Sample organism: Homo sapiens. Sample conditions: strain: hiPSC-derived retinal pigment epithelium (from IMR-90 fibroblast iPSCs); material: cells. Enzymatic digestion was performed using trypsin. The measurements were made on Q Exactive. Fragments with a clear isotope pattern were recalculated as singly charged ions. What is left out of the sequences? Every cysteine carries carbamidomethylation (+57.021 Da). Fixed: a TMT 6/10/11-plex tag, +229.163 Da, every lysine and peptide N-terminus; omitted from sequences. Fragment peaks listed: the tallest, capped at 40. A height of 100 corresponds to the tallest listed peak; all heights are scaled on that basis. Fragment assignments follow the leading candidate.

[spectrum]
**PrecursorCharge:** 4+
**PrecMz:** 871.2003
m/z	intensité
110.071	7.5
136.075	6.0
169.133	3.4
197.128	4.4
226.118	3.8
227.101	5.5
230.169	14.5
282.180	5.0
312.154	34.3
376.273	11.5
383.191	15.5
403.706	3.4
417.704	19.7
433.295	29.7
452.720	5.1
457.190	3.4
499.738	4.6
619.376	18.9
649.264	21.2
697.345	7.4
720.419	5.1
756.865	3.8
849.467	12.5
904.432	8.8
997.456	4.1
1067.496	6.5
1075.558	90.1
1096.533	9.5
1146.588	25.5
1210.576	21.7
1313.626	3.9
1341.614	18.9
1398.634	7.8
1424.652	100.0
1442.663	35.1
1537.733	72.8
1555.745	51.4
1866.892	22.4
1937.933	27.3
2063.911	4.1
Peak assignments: 376.273 [y1], 433.295 [y2], 619.376 [y3], 720.419 [y4], 849.467 [y5], 1075.558 [y7], 1146.588 [y8], 697.345 [b5], 417.704 [b6^2], 997.456 [b7], 1096.533 [b8], 1210.576 [b9], 1341.614 [b10], 1442.663 [b11], 1555.745 [b12], 1866.892 [b15], 1937.933 [b16], 1424.652 [b11-18], 1537.733 [b12-18], 1313.626 [a10], 169.133 [internal-PV-28], 197.128 [internal-PV], 227.101 [internal-PE], 312.154 [internal-PVD], 383.191 [internal-PVDA], 457.190 [internal-PEET], 110.071 [imm. H], 136.075 [imm. Y], 230.169 [whole tag]
Top hit: ESGGHHYVNMTLPVDAVISVAPEETWGK (99%)
Formula: C150[13C]8H243N37[15N]2O47S
Calculated monoisotopic mass: 3480.7753 Da
Error: -0.9 ppm
Intensity explained: 90%
Cleavages seen: 17 of 27
From protein: Ufm1-specific protease 2 (UFSP2, Q9NUQ7)
Position in protein: 137-164
Order not shown by the fragments: E1-H5, P13-D15, V17-V20, P22-E23